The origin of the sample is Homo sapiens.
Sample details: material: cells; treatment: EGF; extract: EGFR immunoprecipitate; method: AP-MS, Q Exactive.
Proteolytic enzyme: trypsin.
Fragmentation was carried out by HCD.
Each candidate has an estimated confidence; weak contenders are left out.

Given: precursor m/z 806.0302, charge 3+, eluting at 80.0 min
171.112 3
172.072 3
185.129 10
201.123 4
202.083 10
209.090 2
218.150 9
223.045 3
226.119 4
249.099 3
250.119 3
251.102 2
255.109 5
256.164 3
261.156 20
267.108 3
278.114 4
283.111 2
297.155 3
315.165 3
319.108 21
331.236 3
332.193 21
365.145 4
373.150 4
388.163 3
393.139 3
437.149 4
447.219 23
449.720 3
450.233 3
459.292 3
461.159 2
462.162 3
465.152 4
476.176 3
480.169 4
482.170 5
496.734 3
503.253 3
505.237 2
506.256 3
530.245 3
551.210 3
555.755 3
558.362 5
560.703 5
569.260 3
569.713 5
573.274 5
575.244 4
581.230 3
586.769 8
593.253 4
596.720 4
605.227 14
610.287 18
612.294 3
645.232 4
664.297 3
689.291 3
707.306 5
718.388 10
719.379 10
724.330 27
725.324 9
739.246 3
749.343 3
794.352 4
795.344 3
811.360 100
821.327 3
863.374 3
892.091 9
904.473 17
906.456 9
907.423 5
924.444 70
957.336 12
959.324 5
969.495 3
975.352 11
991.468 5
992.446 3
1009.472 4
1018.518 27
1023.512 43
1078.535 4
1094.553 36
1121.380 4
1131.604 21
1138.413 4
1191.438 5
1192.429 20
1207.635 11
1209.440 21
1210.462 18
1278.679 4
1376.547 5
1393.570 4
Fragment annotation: 171.11 -> int(AV); 172.07 -> b2; 185.13 -> int(AL); 201.12 -> int(LS); 202.08 -> int(NS); 250.12 -> int(NY-CO); 251.10 -> int(SY); 255.11 -> b3-CH4SO; 256.16 -> int(ALA); 261.16 -> y2; 278.11 -> int(NY); 315.17 -> y3-NH3; 319.11 -> b3; 332.19 -> y3; 365.15 -> int(NSY); 393.14 -> int(NYD); 447.22 -> y4; 482.17 -> b4; 503.25 -> y9-H2O^2; 593.25 -> y5-NH3; 610.29 -> y5; 645.23 -> b5; 707.31 -> y6-NH3; 724.33 -> y6; 811.36 -> y7; 907.42 -> y8-NH3; 924.44 -> y8; 957.34 -> b8-H2O; 975.35 -> b8; 1023.51 -> y9; 1094.55 -> y10; 1121.38 -> b9-NH3; 1138.41 -> b9; 1191.44 -> b10-H2O; 1192.43 -> b10-NH3; 1207.64 -> y11; 1209.44 -> b10; 1278.68 -> y12; 1376.55 -> b12-NH3; 1393.57 -> b12
Possible peptides:
  GNM(+15.99)YYENSYALAVLSNYDANK, probability 99%
Modified residues: oxidation on M3
Mass error: -0.0 ppm
Protein match: Epidermal growth factor receptor (EGFR, P00533)
Neutral mass: 2415.069 Da
Residues whose order the peaks leave open: G1-N2, E6-S8, N20-K21